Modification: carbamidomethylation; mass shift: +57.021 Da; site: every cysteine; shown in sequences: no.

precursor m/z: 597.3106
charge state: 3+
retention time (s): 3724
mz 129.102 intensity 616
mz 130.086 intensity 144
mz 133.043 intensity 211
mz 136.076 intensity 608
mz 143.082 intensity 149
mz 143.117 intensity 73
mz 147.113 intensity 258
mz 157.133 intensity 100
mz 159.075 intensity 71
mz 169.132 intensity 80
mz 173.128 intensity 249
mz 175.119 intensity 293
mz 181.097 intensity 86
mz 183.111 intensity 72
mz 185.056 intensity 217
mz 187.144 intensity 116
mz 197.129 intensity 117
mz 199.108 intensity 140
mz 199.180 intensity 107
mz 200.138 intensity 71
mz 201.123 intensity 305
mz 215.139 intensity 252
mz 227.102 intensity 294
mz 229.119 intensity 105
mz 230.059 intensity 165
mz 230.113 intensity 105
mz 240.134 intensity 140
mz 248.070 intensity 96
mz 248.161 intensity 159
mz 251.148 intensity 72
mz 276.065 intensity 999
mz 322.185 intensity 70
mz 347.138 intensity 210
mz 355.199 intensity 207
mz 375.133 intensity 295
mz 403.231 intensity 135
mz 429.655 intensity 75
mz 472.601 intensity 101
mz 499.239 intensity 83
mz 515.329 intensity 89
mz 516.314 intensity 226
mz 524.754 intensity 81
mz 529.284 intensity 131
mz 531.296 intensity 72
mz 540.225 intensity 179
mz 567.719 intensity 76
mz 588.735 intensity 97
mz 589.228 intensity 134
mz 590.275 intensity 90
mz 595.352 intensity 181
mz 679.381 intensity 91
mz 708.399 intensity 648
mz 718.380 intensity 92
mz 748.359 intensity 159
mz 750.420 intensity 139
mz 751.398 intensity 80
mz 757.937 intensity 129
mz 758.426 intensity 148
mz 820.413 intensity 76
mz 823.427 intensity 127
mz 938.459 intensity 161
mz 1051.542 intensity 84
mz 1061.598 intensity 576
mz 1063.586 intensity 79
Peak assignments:
147.113: y_1+
248.161: y_2+
1061.598: y_9+
595.352: y_10++
708.399: y_12++
472.601: y_12+++
757.937: y_13++
276.065: b_2+
375.133: b_3+
129.102: y_1-H2O+
130.086: y_1-NH3+
133.043: a_1+
248.070: a_2+
347.138: a_3+
355.199: internal PEK
Top hit: CDVPEKPQNLTFLTK (prob. 0.90)
Precursor error: +1.1 ppm
Matched intensity: 42%
Bonds covered: 6 of 14
Observed mass: 1788.910 Da

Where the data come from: The sample analysed here came from Giardia lamblia ATCC 50803. Conditions of this sample: material: trophozoite cells; medium: TYI-S-33; strain: WB-C6; genotype: parental, metronidazole sensitive. enzyme=trypsin. Data were collected with HCD fragmentation on Q Exactive Plus.